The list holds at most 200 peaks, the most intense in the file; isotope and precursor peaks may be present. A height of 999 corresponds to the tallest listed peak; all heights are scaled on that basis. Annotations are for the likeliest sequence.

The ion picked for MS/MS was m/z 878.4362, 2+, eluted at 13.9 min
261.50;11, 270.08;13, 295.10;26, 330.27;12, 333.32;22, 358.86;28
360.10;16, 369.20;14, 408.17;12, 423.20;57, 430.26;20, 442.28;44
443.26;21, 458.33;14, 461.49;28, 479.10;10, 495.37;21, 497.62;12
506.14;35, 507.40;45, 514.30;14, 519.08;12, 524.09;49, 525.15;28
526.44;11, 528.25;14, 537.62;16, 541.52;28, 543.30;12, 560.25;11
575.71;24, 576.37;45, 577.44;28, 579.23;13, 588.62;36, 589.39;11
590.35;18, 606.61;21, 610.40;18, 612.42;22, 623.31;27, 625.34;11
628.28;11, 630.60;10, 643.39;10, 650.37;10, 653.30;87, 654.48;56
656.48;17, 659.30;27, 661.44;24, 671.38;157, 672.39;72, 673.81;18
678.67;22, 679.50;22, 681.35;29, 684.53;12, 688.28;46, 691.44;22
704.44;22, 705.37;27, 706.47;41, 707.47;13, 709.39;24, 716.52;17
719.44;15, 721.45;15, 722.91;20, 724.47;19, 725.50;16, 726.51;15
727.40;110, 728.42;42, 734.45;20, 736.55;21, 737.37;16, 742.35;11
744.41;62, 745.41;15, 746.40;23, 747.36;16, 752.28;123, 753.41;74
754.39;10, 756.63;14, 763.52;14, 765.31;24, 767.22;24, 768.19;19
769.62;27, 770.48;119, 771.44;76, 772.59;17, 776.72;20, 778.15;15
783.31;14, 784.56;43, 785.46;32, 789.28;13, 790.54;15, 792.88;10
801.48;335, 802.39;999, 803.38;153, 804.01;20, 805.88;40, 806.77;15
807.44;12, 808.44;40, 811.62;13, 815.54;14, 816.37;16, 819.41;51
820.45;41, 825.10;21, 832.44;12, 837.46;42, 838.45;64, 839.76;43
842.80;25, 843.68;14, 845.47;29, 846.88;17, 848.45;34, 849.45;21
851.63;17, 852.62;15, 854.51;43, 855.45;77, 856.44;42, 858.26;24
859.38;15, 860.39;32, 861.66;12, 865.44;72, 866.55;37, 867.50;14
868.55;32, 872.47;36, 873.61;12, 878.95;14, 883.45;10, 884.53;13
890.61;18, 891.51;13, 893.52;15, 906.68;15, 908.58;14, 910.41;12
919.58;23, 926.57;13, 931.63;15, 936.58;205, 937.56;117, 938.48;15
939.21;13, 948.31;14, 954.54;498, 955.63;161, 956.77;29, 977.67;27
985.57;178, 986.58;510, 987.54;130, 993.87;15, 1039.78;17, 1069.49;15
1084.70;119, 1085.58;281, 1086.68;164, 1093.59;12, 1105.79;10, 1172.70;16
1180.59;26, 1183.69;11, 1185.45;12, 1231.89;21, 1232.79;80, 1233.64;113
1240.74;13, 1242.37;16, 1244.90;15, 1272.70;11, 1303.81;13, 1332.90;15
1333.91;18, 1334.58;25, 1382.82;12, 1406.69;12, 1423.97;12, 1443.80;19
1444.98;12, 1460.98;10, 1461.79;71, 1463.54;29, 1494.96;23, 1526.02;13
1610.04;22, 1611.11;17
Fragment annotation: [(295.10, "b2"), (333.32, "y3"), (423.20, "b3"), (506.14, "b4-H2O"), (576.37, "y6"), (653.30, "b5-H2O"), (671.38, "b5"), (672.39, "b5 iso1"), (688.28, "y7-NH3"), (705.37, "y7"), (752.28, "b6-H2O"), (770.48, "b6"), (771.44, "b6 iso1"), (784.56, "y8-H2O"), (802.39, "y8"), (803.38, "y8 iso1"), (865.44, "b7-H2O"), (936.58, "b8-H2O"), (954.54, "b8"), (955.63, "b8 iso1"), (986.58, "y10"), (987.54, "y10 iso1"), (1085.58, "y11"), (1086.68, "y11 iso1"), (1180.59, "b10"), (1232.79, "y12"), (1461.79, "y14"), (1494.96, "b14")]
Proposed sequence: FM[+15.9949]QTFVLAPEGSVAN[+0.9840]K
Certainty: very high, 98%
Bond coverage: 10 of 15; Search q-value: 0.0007; Neutral mass: 1754.858 Da

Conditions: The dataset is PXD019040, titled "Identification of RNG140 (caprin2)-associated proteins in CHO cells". Taxon: Rattus norvegicus. Recorded for this sample: strain: CHO; material: cells; genotype: stable expression of RNG140-GFP; treatment: anti-GFP immunoprecipitation; extract: immunoprecipitate, in-gel trypsin digest. The protein sample was treated with trypsin for digestion. Acquired on LTQ Orbitrap Elite. Low-resolution MS/MS; allow 0.5 m/z on fragment masses.